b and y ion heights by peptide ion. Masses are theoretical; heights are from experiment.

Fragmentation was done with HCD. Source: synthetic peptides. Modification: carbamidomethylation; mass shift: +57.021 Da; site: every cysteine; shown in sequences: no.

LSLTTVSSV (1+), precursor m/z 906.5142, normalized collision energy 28
789.44 : 24 [b8] / 706.40 : 10 [y7] / 702.40 : 39 [b7] / 615.37 : 80 [b6] / 593.31 : 39 [y6] / 516.30 : 71 [b5] / 492.27 : 34 [y5] / 415.26 : 100 [b4]
391.22 : 15 [y4] / 314.21 : 27 [b3] / 292.15 : 63 [y3] / 205.12 : 15 [y2] / 201.12 : 68 [b2]

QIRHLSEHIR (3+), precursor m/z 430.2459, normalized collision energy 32
891.48 : 3 [y7] / 864.47 : 5 [b7] / 754.42 : 15 [y6] / 648.39 : 3 [b5] / 641.34 : 100 [y5] / 580.84 : 25 [y9(2+)] / 554.30 : 38 [y4] / 535.31 : 48 [b4]
524.29 : 26 [y8(2+)] / 501.27 : 7 [b8(2+)] / 446.24 : 9 [y7(2+)] / 432.74 : 2 [b7(2+)] / 425.26 : 56 [y3] / 398.25 : 19 [b3] / 377.71 : 11 [y6(2+)] / 368.22 : 4 [b6(2+)]
324.70 : 3 [b5(2+)] / 321.17 : 15 [y5(2+)] / 288.20 : 27 [y2] / 277.66 : 3 [y4(2+)] / 268.16 : 8 [b4(2+)] / 213.13 : 21 [y3(2+)] / 175.12 : 49 [y1]

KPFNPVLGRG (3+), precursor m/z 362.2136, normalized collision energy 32
683.39 : 1 [b6] / 598.37 : 2 [y6] / 584.32 : 4 [b5] / 501.31 : 7 [y5] / 487.27 : 37 [b4] / 402.25 : 100 [y4] / 373.22 : 4 [b3] / 289.16 : 14 [y3]
232.14 : 2 [y2] / 226.15 : 5 [b2]

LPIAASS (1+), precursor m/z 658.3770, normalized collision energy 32
553.33 : 7 [b6] / 545.29 : 34 [y6] / 466.30 : 29 [b5] / 395.27 : 59 [b4] / 335.16 : 4 [y4] / 324.23 : 43 [b3] / 211.14 : 100 [b2] / 193.08 : 11 [y2]

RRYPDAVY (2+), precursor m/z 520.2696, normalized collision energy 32
429.73 : 12 [b7(2+)] / 380.20 : 18 [b6(2+)] / 344.68 : 100 [b5(2+)] / 281.15 : 2 [y2] / 182.08 : 10 [y1]

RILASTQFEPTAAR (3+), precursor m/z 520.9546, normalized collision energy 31
1046.56 : 4 [b9] / 919.46 : 1 [y8] / 917.52 : 6 [b8] / 791.40 : 19 [y7] / 770.45 : 29 [b7] / 644.34 : 14 [y6] / 642.39 : 10 [b6] / 541.35 : 12 [b5]
515.29 : 100 [y5] / 459.26 : 4 [b8(2+)] / 454.31 : 12 [b4] / 418.24 : 10 [y4] / 385.73 : 1 [b7(2+)] / 383.28 : 7 [b3] / 321.70 : 1 [b6(2+)] / 317.19 : 5 [y3]
270.19 : 1 [b2] / 258.15 : 23 [y5(2+)] / 246.16 : 3 [y2] / 175.12 : 11 [y1]